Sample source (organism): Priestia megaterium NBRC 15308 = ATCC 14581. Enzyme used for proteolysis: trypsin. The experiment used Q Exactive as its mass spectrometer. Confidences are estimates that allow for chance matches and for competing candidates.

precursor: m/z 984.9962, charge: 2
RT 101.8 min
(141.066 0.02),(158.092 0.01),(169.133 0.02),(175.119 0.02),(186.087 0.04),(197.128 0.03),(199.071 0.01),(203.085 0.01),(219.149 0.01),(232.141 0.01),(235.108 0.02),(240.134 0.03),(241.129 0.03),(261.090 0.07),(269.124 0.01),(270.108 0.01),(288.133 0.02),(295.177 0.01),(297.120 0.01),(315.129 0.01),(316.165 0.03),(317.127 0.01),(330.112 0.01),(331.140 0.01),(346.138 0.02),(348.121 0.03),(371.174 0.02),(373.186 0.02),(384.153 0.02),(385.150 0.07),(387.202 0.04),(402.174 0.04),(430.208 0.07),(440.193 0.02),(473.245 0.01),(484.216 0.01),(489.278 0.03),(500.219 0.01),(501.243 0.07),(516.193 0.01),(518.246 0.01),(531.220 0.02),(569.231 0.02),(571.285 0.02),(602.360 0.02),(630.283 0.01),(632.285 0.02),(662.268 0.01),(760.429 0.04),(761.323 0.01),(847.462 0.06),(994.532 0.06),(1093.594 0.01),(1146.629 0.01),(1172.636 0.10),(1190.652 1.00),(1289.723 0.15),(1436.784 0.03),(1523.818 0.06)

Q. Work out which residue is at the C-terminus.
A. R = arginine.

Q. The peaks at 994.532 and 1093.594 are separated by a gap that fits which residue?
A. The spacing comes out at 99.062. That corresponds to valine (V), residue mass 99.068.

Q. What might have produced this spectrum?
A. GGAMESFVPVFSGTLGSLGR (prob. 99%)

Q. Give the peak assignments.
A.
158.09  a3
169.13  int(VP-CO)
175.12  y1
186.09  b3
197.13  int(VP)
203.09  int(AM)
232.14  y2
235.11  int(SF)
261.09  int(ME)
317.13  b4
330.11  int(MES-H2O)
348.12  int(MES)
489.28  y5
602.36  y6
760.43  y8
761.32  b8-H2O
847.46  y9
994.53  y10
1093.59  y11
1172.64  y12-H2O
1190.65  y12
1289.72  y13
1436.78  y14
1523.82  y15

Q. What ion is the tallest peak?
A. m/z 1190.652 is y12: the last 12 residues (PVFSGTLGSLGR), charge 1+.

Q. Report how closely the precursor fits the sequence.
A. That is an error of +0.2 ppm, since the calculated m/z is 984.9960.

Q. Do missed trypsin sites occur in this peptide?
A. No.

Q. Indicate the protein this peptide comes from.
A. NADH dehydrogenase-like protein yjlD (yjlD, A0A0B6APD9), residues 331 to 350.